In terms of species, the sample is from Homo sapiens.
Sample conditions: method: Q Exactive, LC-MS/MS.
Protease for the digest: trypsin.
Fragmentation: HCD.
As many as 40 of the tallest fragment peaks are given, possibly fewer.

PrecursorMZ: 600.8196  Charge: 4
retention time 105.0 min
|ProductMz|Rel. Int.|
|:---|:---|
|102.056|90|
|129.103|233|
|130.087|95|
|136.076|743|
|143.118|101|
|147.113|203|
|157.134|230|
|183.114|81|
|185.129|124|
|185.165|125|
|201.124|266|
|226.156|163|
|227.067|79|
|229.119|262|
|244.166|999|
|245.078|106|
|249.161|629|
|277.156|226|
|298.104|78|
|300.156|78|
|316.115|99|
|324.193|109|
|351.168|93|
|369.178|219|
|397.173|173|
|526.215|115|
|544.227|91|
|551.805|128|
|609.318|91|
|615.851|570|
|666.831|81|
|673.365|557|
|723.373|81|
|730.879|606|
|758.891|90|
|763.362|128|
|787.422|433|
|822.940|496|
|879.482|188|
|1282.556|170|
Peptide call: EDAVEVLAIDN(+0.98)TSVRNRQIEK - strong, 95%
Explained intensity: 55% | Backbone bonds with an ion: 10 of 20 | Source protein: Methylmalonyl-CoA mutase, mitochondrial (MMUT, P22033) | Location: 497-517 | Taxon: Homo sapiens
Labelled peaks:
102.06 a1+
129.10 y1-H2O+
130.09 y1-NH3+
147.11 y1+
157.13 internal LA-CO
185.13 internal LA
201.12 internal VE-CO
227.07 b2-H2O+
229.12 internal VE
245.08 b2+
298.10 b3-H2O+
300.16 internal AVE
316.12 b3+
397.17 b4-H2O+
526.22 b5-H2O+
544.23 b5+
615.85 y10++
673.37 y11++
730.88 y12++
787.42 y13++
822.94 y14++
879.48 y15++